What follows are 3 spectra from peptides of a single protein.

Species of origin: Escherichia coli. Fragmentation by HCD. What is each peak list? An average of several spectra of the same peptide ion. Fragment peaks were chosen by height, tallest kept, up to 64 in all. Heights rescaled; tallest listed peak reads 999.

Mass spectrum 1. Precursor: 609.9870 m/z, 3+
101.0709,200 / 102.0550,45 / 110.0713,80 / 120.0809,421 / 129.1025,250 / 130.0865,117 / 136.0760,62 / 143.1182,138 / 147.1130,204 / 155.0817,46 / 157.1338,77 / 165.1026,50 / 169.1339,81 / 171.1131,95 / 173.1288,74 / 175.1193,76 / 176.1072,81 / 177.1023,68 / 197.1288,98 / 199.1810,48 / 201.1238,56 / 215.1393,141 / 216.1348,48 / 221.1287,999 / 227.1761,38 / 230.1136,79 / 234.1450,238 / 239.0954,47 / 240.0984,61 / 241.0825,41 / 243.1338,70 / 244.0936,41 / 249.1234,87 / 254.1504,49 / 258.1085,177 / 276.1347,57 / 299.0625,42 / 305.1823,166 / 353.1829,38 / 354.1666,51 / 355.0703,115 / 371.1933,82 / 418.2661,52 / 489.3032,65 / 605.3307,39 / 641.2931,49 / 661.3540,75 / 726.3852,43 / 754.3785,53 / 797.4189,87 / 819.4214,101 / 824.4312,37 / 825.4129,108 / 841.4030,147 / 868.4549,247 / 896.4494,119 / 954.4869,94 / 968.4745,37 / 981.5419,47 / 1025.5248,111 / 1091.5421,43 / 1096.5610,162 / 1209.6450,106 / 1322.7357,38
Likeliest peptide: TFQEILAALGTGDALASK + a sodium ion in place of a proton (+21.982 Da) (site open)
ID confidence: high, 99%
Fragment matches:
101.0709,200 [imm Q] / 102.0550,45 [imm E] / 110.0713,80 [unknown] / 120.0809,421 [imm F] / 129.1025,250 [y1-H2O] / 130.0865,117 [y1-NH3] / 136.0760,62 [unknown] / 143.1182,138 [internal LG-CO] / 147.1130,204 [y1] / 155.0817,46 [unknown] / 157.1338,77 [unknown] / 165.1026,50 [unknown] / 169.1339,81 [unknown] / 171.1131,95 [internal LG] / 173.1288,74 [unknown] / 175.1193,76 [unknown] / 176.1072,81 [unknown] / 177.1023,68 [unknown] / 197.1288,98 [unknown] / 199.1810,48 [internal IL-CO] / 201.1238,56 [y4-NH3^2+] / 215.1393,141 [internal EI-CO] / 216.1348,48 [y2-H2O] / 221.1287,999 [a2] / 227.1761,38 [internal IL] / 230.1136,79 [internal QE-CO] / 234.1450,238 [y2] / 239.0954,47 [unknown] / 240.0984,61 [internal QE-H2O] / 241.0825,41 [unknown] / 243.1338,70 [internal EI] / 244.0936,41 [unknown] / 249.1234,87 [b2] / 254.1504,49 [unknown] / 258.1085,177 [internal QE] / 276.1347,57 [internal FQ] / 299.0625,42 [unknown] / 305.1823,166 [y3] / 353.1829,38 [internal QEI-H2O] / 354.1666,51 [unknown] / 355.0703,115 [unknown] / 371.1933,82 [internal QEI] / 418.2661,52 [y4] / 489.3032,65 [y5] / 605.3307,39 [y13^2+] / 641.2931,49 [unknown] / 661.3540,75 [unknown] / 726.3852,43 [y15^2+] / 754.3785,53 [unknown] / 797.4189,87 [unknown] / 819.4214,101 [unknown] / 824.4312,37 [unknown] / 825.4129,108 [unknown] / 841.4030,147 [y9] / 868.4549,247 [unknown] / 896.4494,119 [unknown] / 954.4869,94 [y10] / 968.4745,37 [unknown] / 981.5419,47 [unknown] / 1025.5248,111 [y11] / 1091.5421,43 [unknown] / 1096.5610,162 [y12] / 1209.6450,106 [y13] / 1322.7357,38 [y14]

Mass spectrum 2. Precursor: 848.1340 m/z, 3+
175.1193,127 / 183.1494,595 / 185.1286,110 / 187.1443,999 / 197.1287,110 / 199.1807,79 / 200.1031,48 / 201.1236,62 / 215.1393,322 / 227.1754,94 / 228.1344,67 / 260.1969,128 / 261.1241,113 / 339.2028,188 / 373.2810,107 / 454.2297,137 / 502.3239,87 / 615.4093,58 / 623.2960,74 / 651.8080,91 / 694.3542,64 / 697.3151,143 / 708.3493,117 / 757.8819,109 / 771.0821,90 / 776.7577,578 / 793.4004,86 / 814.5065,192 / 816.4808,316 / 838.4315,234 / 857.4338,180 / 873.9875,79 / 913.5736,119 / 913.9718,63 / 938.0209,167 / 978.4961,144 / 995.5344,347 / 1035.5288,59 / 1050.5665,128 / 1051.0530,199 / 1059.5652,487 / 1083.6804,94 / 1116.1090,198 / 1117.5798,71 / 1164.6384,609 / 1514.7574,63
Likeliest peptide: TIPLQDQDTRYQGLVAQIELLK
ID confidence: high, 99%
Fragment matches:
175.1193,127 [unknown] / 183.1494,595 [unknown] / 185.1286,110 [unknown] / 187.1443,999 [y3^2+] / 197.1287,110 [b2-H2O] / 199.1807,79 [internal LL-CO] / 200.1031,48 [internal AQ] / 201.1236,62 [unknown] / 215.1393,322 [b2] / 227.1754,94 [internal LL] / 228.1344,67 [unknown] / 260.1969,128 [y2] / 261.1241,113 [unknown] / 339.2028,188 [internal PLQ] / 373.2810,107 [y3] / 454.2297,137 [internal PLQD] / 502.3239,87 [y4] / 615.4093,58 [y5] / 623.2960,74 [unknown] / 651.8080,91 [unknown] / 694.3542,64 [unknown] / 697.3151,143 [internal PLQDQD] / 708.3493,117 [unknown] / 757.8819,109 [unknown] / 771.0821,90 [unknown] / 776.7577,578 [y20^3+] / 793.4004,86 [unknown] / 814.5065,192 [y7] / 816.4808,316 [y14^2+] / 838.4315,234 [unknown] / 857.4338,180 [unknown] / 873.9875,79 [y15^2+] / 913.5736,119 [y8] / 913.9718,63 [unknown] / 938.0209,167 [y16^2+] / 978.4961,144 [unknown] / 995.5344,347 [y17^2+] / 1035.5288,59 [unknown] / 1050.5665,128 [y18-H2O^2+] / 1051.0530,199 [y18-NH3^2+] / 1059.5652,487 [y18^2+] / 1083.6804,94 [y10] / 1116.1090,198 [y19^2+] / 1117.5798,71 [unknown] / 1164.6384,609 [y20^2+] / 1514.7574,63 [unknown]

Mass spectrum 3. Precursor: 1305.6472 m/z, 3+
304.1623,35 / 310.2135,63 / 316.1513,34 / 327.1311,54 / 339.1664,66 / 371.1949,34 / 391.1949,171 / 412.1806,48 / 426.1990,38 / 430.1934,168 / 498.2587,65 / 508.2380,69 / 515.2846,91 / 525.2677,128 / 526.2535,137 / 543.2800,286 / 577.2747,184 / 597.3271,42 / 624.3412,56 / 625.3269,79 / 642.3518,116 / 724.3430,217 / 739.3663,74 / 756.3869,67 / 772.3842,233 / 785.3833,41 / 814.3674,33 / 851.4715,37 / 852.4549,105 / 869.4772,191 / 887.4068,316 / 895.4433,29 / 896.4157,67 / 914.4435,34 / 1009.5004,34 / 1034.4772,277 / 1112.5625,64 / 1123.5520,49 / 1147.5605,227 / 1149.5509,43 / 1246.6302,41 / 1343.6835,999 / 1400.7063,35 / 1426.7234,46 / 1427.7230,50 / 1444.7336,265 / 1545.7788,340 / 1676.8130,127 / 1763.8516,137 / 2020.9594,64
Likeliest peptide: SVENIVNINESNLQQVLEQSMTTPVLFYFWSER
ID confidence: high, 99%
Fragment matches:
304.1623,35 [y2] / 310.2135,63 [internal PVL] / 316.1513,34 [b3] / 327.1311,54 [unknown] / 339.1664,66 [unknown] / 371.1949,34 [internal LEQ] / 391.1949,171 [y3] / 412.1806,48 [b4-H2O] / 426.1990,38 [unknown] / 430.1934,168 [b4] / 498.2587,65 [unknown] / 508.2380,69 [unknown] / 515.2846,91 [a5] / 525.2677,128 [b5-H2O] / 526.2535,137 [b5-NH3] / 543.2800,286 [b5] / 577.2747,184 [y4] / 597.3271,42 [unknown] / 624.3412,56 [b6-H2O] / 625.3269,79 [b6-NH3] / 642.3518,116 [b6] / 724.3430,217 [y5] / 739.3663,74 [b7-NH3] / 756.3869,67 [b7] / 772.3842,233 [unknown] / 785.3833,41 [unknown] / 814.3674,33 [unknown] / 851.4715,37 [b8-H2O] / 852.4549,105 [b8-NH3] / 869.4772,191 [b8] / 887.4068,316 [y6] / 895.4433,29 [unknown] / 896.4157,67 [unknown] / 914.4435,34 [unknown] / 1009.5004,34 [unknown] / 1034.4772,277 [y7] / 1112.5625,64 [b10] / 1123.5520,49 [unknown] / 1147.5605,227 [y8] / 1149.5509,43 [unknown] / 1246.6302,41 [y9] / 1343.6835,999 [y10] / 1400.7063,35 [unknown] / 1426.7234,46 [b13] / 1427.7230,50 [b13 isotope] / 1444.7336,265 [y11] / 1545.7788,340 [y12] / 1676.8130,127 [y13] / 1763.8516,137 [y14] / 2020.9594,64 [y16]

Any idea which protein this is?
Chaperedoxin (cnoX, P77395).

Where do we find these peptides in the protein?
SVENIVNINESNLQQVLEQSMTTPVLFYFWSER (2-34), TIPLQDQDTRYQGLVAQIELLK (173-194), TFQEILAALGTGDALASK (257-274).

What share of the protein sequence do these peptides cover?
Residues covered: 73; residues in the protein: 284; coverage: 26%.